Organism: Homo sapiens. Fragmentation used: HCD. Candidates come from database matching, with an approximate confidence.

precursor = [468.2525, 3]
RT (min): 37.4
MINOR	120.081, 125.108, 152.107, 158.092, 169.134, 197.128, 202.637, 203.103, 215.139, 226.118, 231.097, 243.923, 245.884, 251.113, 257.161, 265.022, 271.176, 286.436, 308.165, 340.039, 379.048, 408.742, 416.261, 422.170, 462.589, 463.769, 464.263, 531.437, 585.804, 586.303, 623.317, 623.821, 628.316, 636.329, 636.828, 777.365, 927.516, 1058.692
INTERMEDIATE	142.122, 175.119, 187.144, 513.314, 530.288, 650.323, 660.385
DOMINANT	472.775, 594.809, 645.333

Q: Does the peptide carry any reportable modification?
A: No modification to report.

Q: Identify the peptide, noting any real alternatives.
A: LTEDQRFPQLR
Conf.: very strong, 99%

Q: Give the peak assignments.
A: 645.333 y10++, 472.775 y7++, 594.809 y9++, 513.314 y4, 530.288 y8++, 187.144 a2, 175.119 y1, 660.385 y5, 215.139 b2, 586.303 y9-H2O++ isotope, 585.804 y9-H2O++, 464.263 y7-NH3++, 636.828 y10-H2O++ isotope, 636.329 y10-H2O++, 197.128 b2-H2O, 203.103 internal TE-CO, 416.261 y3, 231.097 internal TE, 927.516 y7-NH3, 120.081 imm(F), 271.176 y2-NH3, 158.092 y1-NH3, 226.118 internal PQ, 408.742 y6++, 257.161 y4++

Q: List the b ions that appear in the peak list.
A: b2.

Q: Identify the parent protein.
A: RNA-binding protein NOB1 (NOB1, Q9ULX3), residues 340 to 350.